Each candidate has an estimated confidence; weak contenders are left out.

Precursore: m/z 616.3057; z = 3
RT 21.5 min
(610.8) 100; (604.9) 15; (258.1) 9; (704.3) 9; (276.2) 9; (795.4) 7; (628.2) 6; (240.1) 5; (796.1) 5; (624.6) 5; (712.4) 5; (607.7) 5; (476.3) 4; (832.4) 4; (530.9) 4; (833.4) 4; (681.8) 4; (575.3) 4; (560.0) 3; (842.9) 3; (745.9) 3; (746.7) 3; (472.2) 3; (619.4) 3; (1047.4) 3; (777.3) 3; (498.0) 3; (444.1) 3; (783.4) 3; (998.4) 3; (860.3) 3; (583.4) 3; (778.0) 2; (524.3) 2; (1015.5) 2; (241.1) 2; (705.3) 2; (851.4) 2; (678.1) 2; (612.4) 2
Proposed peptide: QEVKDEASQKEVAEEK
Reliability: 99%
Modifications: none; Theoretical neutral mass: 1845.8956 Da; Residues whose order the peaks leave open: Q1-E2, D5-E6, S8-Q9, A13-E14, E15-K16
Peak annotations: 276.2 = y2; 476.3 = y4; 575.3 = y5; 704.3 = y6; 832.4 = y7; 524.3 = y9++; 560.0 = y10++; 681.8 = y12++; 745.9 = y13++; 795.4 = y14++; 258.1 = b2; 1015.5 = b9; 240.1 = b2-H2O; 583.4 = b5-NH3; 783.4 = b7-NH3; 998.4 = b9-NH3; 705.3 = y6 isotope

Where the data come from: Sample: Arabidopsis thaliana. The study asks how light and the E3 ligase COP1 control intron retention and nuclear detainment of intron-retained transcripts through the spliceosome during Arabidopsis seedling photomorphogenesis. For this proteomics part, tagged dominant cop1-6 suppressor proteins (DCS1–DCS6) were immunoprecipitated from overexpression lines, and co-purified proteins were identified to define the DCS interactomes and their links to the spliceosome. The sample: genotype: DCS5 overexpression (YFP tag); treatment: immunoprecipitation bait DCS5 (YFP tag). Peptides were generated by digestion with trypsin. Instrument used: Orbitrap Fusion. Fragmentation used: HCD. MS2 resolution: low (0.5 m/z tolerance).